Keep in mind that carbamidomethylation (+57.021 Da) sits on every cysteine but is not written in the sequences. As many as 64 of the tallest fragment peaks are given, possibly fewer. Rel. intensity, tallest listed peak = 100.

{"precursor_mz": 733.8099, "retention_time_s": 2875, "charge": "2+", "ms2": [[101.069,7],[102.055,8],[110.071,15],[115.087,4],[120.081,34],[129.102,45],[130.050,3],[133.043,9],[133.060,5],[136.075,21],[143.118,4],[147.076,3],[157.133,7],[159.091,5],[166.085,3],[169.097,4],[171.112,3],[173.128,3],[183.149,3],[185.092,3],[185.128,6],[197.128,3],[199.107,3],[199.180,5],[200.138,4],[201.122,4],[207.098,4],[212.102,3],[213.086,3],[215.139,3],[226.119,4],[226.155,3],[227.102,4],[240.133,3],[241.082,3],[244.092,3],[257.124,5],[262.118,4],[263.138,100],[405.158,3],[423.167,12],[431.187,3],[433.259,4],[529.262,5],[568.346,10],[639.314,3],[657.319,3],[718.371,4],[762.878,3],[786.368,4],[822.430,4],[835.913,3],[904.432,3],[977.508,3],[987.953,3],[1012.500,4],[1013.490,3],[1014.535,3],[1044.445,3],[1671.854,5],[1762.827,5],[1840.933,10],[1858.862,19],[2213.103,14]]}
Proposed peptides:
1. AIENTQEEECPF (0.99)
Error: +1.4 ppm
Explained intensity: 42%
Cleavages seen: 7 of 11
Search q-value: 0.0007
Protein: Trefoil factor 1 (Tff1, Q08423)
Precursor neutral mass: 1465.605 Da
Fragment annotation: y1 +F 166.085 | y2 +P 263.138 | y3 +C 423.167 | b2 +AI 185.128 | b5 +ENT 529.262 | b6 +Q 657.319 | b7 +E 786.368 | b9 +EE 1044.445 | y3-18 405.158 | b6-18 639.314 | a2 157.133 | Q immonium 101.069 | E immonium 102.055 | F immonium 120.081 | C(cam) immonium 133.043

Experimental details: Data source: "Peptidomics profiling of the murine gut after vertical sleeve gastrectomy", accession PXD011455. The sample material stems from Mus musculus. Experimental condition: extract: 80% acetonitrile supernatant, HLB solid phase extraction, reduced and alkylated peptides. Undigested sample; no protease applied. MS used: Q Exactive.